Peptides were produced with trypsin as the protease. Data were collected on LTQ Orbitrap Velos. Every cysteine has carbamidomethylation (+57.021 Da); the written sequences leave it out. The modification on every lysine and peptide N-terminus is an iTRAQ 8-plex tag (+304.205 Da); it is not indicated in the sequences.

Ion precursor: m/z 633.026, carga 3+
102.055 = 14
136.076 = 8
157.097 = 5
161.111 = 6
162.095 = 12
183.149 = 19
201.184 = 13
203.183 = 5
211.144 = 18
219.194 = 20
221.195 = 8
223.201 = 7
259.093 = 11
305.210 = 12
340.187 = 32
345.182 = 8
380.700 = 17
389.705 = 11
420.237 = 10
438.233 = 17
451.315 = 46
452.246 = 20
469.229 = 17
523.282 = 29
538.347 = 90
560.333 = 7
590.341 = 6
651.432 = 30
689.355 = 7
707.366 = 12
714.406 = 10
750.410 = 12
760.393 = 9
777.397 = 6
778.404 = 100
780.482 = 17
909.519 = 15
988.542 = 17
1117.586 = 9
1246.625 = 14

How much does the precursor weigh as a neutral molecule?
From (m/z − 1.00728) × 3 we get 1896.056 Da.

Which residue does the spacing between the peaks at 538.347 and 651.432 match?
Gap: 113.085 | Match: leucine or isoleucine (L/I) | Residue mass: 113.084

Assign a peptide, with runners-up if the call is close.
M(ox)APSAPLEELSK
Estimated confidence: 0.99

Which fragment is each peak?
* 778.404 = b5
* 538.347 = y2
* 451.315 = y1
* 340.187 = internal-PLE
* 651.432 = y3
* 523.282 = b2
* 452.246 = b1
* 183.149 = internal-PL-28
* 211.144 = internal-PL
* 780.482 = y4
* 469.229 = internal-PLEE
* 988.542 = b7
* 909.519 = y5
* 1246.625 = b9
* 102.055 = Imm-E
* 750.410 = a5
* 707.366 = b4
* 305.210 = intact tag
* 259.093 = internal-EE
* 714.406 = y11-18^2
* 1117.586 = b8
* 760.393 = b5-18
* 689.355 = b4-18
* 560.333 = y7^2